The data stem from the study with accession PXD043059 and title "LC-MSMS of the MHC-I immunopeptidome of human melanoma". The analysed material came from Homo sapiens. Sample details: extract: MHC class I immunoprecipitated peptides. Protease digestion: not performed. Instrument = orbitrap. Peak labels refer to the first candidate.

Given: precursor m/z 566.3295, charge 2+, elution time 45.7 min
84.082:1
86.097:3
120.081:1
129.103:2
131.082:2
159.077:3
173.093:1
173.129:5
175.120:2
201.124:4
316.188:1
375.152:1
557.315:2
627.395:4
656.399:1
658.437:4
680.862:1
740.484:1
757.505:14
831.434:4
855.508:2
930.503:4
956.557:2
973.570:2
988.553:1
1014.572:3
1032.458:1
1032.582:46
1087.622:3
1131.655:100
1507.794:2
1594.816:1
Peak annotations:
mz,ion
757.51,y6
159.08,b2
375.15,b4
1014.57,b9
627.40,y5-NH3
740.48,y6-NH3
855.51,y7-NH3
956.56,y8-NH3
131.08,a2
1131.66,parent
86.10,L/I immonium
Shortlist: {"SATDITLRRV": "good"}
Modifications: none | Elemental formula: C47H86N16O16 | Precursor error: +3.2 ppm | Share of listed intensity explained: 60% | Residues the ladder does not order: S1-A2, T3-D4, I5-R9